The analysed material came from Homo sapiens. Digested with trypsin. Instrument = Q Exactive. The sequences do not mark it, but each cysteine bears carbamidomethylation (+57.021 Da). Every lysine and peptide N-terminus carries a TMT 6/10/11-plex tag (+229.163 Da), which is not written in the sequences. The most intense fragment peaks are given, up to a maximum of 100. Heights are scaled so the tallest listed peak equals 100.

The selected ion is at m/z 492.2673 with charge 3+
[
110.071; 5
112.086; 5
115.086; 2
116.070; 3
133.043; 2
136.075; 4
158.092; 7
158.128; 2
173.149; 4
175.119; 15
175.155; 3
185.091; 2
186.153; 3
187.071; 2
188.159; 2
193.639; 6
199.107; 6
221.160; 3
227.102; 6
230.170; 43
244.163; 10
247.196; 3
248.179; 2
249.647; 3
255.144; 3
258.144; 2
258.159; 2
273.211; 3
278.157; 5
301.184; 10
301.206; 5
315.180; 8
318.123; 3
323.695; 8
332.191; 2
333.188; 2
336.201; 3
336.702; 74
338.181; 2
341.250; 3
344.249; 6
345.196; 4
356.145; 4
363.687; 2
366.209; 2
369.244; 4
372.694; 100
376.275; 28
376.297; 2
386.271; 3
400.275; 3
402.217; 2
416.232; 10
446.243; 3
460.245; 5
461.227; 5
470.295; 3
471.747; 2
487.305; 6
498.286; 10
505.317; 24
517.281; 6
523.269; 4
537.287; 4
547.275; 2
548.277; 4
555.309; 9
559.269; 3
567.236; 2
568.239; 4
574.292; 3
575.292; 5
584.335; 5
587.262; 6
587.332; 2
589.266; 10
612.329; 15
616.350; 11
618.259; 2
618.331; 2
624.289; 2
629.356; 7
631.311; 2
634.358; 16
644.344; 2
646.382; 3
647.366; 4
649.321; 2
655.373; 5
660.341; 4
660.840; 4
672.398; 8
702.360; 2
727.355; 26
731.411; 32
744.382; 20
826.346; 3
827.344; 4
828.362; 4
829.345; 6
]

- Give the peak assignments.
  y1 +K (376.275) | y2 +E (505.317) | y3 +E (634.358) | y4 +P (731.411) | y4 2+ (366.209) | b1 +R (386.271) | b1 2+ (193.639) | b2 2+ +E (258.159) | b4 +GG (629.356) | b4 2+ (315.180) | b5 +D (744.382) | b5 2+ (372.694) | y2-H2O (487.305) | y3-H2O (616.350) | b2-NH3 (498.286) | b2-NH3 2+ (249.647) | b3-NH3 (555.309) | b3-NH3 2+ (278.157) | b4-NH3 (612.329) | b5-NH3 (727.355) | b5-H2O 2+ (363.687) | internal-EG (187.071) | internal-PE-CO (199.107) | internal-PE (227.102) | internal-PEE (356.145) | R-NH3 immonium (112.086) | whole tag (230.170)

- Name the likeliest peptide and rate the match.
  1. REGGDPEEK [0.99]

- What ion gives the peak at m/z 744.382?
  That's b5 at m/z 744.382, in other words the first 5 residues (REGGD), charge 1+.

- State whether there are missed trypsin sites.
  The chain stayed uncut after R1, which makes 1.

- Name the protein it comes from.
  Multiple myeloma tumor-associated protein 2 (MMTAG2, Q9BU76), residues 105 to 113.